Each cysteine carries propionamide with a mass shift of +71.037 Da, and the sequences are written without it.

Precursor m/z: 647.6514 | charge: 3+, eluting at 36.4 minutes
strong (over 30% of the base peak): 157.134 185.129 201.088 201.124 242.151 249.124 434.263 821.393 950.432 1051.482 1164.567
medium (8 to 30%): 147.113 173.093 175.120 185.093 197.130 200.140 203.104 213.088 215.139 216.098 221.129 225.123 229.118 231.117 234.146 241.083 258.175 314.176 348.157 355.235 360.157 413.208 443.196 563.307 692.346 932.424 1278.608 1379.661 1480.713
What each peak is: y1+ +K at 147.113 | y2+ +S at 234.146 | y3+ +K[Lactyl] at 434.263 | y4+ +E at 563.307 | y5+ +E at 692.346 | y6+ +E at 821.393 | y7+ +E at 950.432 | y8+ +T at 1051.482 | y9+ +L at 1164.567 | y10+ +N at 1278.608 | y11+ +T at 1379.661 | y12+ +T at 1480.713 | b2+ +IA at 185.129 | b3+ +E at 314.176 | y7-H2O+ at 932.424 | a2+ at 157.134 | internal-AE-CO at 173.093 | internal-TT-H2O at 185.093 | internal-LT-H2O at 197.130 | internal-AE at 201.088 | internal-TT at 203.104 | internal-LT at 215.139 | internal-TN at 216.098 | internal-FT-CO at 221.129 | internal-FT at 249.124 | internal-AEF at 348.157
Peptide candidates:
1. IAEFTTNLTEEEEK[Lactyl]SK (more likely than not, 75%)
2. something unlisted (less likely, 25%)

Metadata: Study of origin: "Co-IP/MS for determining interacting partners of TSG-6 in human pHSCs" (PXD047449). Taxon: Homo sapiens. Conditions of this sample: material: primary hepatic stellate cells; treatment: recombinant His-tagged TSG-6; time: 2 h; extract: anti-His tag co-immunoprecipitation. Protein digestion was performed with trypsin. Acquisition details: instrument Orbitrap Fusion, fragmentation HCD.